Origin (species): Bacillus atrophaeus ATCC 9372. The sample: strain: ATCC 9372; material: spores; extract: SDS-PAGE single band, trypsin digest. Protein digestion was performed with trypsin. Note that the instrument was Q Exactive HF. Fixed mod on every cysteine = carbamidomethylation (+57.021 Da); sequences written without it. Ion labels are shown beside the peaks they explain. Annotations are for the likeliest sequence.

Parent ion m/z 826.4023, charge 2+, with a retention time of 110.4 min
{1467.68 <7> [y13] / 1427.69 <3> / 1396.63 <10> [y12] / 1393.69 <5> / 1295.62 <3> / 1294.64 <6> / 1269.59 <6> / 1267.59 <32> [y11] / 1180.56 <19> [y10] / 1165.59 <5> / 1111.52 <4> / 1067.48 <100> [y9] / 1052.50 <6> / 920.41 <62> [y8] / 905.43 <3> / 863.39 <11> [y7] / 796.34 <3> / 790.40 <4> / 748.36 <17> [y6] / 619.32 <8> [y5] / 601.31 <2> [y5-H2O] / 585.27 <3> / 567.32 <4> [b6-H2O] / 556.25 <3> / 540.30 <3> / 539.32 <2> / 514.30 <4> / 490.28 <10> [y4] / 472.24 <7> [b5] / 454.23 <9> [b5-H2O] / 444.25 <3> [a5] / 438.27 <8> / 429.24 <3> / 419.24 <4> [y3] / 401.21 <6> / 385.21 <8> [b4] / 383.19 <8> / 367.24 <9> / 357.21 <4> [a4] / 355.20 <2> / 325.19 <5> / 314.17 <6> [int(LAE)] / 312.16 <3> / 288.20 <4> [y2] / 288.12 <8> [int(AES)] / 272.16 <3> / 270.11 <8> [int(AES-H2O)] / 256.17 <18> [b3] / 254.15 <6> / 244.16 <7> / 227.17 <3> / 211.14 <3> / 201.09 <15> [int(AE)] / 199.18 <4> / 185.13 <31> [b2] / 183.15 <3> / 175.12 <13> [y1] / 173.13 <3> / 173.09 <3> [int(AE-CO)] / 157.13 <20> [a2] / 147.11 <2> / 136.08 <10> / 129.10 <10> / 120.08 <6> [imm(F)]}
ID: ALAESIFGDEEAMIR
Estimated confidence: secure
Modifications: none
Calculated mass: 1650.7923 Da
Mass error: -1.4 ppm
Backbone bonds with an ion: 13 of 14
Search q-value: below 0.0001
Source protein: ClpC (BATR1942_19040, A0ABN3ZFB9)
Stretches of unproven order: A1-L2